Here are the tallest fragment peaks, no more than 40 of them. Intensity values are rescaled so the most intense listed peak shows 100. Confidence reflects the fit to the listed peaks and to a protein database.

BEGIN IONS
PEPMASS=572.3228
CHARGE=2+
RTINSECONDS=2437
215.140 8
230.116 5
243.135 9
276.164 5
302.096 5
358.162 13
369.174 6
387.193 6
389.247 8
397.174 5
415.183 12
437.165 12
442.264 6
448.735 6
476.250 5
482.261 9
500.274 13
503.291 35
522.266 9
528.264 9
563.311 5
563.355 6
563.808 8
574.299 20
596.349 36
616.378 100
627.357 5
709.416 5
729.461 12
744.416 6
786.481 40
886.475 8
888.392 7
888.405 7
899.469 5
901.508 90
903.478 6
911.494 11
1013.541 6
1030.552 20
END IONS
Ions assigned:
276.16: y2 +TR
389.25: y3 +I
503.29: y4 +N
616.38: y5 +I
729.46: y6 +I
786.48: y7 +G
901.51: y8 +D
1030.55: y9 +E
243.14: b2 +LE
358.16: b3 +D
415.18: b4 +G
528.26: b5 +I
1013.54: y9-NH3
397.17: b4-H2O
215.14: a2
500.27: a5
563.31: precursor-H2O 2+
563.81: precursor-NH3 2+
302.10: internal-EDG
442.26: internal-INIT
Putative peptide: LEDGIINITR
Assignment confidence: confident, 99%
Modifications: none
Monoisotopic mass: 1142.6295 Da
Precursor mass error: +1.3 ppm
Bonds covered: 8 of 9
Order taken from the database: T9-R10

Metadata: Sampled organism(s): Phocaeicola dorei CL02T00C15. Experimental condition: strain: CL02T00C15; medium: SAB+ broth. Peptides were produced with trypsin as the protease. Instrument: timsTOF Pro.